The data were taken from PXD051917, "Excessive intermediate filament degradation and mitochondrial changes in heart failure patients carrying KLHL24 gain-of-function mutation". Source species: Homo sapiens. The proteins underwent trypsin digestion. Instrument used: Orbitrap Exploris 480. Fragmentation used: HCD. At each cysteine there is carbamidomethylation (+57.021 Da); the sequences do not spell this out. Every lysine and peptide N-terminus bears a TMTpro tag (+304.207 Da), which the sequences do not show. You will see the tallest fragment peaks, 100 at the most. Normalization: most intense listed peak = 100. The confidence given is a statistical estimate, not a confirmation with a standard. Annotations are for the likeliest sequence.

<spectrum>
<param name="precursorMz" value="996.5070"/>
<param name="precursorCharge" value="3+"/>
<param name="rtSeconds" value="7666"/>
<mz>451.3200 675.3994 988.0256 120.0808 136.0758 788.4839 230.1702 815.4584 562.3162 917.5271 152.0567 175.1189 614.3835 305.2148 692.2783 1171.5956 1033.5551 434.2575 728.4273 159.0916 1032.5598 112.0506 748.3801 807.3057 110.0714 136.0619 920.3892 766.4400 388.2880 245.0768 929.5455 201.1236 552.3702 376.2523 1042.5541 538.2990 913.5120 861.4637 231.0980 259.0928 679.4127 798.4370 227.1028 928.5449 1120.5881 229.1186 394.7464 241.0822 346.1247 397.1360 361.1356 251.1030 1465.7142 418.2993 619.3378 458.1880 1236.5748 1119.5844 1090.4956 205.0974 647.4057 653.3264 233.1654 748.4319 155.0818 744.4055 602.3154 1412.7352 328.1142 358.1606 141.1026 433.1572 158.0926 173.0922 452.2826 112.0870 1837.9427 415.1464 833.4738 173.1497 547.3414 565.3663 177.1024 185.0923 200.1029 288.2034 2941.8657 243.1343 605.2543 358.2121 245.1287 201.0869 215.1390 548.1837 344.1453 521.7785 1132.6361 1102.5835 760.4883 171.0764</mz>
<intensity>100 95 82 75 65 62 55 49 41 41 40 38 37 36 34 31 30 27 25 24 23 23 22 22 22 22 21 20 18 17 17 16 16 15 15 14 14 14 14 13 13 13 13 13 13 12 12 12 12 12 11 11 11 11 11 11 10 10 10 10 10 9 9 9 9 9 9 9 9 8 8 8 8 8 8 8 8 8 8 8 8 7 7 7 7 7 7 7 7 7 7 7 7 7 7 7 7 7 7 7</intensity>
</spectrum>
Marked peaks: [(451.3200, "y1 +K"), (614.3835, "y2 +Y"), (728.4273, "y3 +N"), (815.4584, "y4 +S"), (928.5449, "y5 +L"), (1132.6361, "y7 +GF"), (434.2575, "b1 +E"), (562.3162, "b2 +Q"), (675.3994, "b3 +L"), (788.4839, "b4 +L"), (917.5271, "b5 +E"), (1032.5598, "b6 +D"), (1119.5844, "b7 +S"), (798.4370, "y4-NH3"), (647.4057, "a3"), (760.4883, "a4"), (328.1142, "int. TED-H2O"), (344.1453, "int. DLD"), (346.1247, "int. TED"), (358.1606, "int. LED"), (433.1572, "int. EDST"), (120.0808, "imm. F"), (136.0758, "imm. Y"), (305.2148, "intact tag"), (1033.5551, "b6 13C"), (1120.5881, "b7 13C")]
Sequences that fit:
1. EQLLEDSTEDLDYGFLSNYK, high
Modified residues: only the fixed ones | Monoisotopic mass: 2986.4945 Da | Precursor mass error: +1.6 ppm | Explained intensity: 44% | Source protein: Probable helicase with zinc finger domain (HELZ, P42694) | Protein positions: 1013-1032 | Taxon: Homo sapiens | Neutral mass: 2986.499 Da | Stretches of unproven order: T8-Y13, G14-F15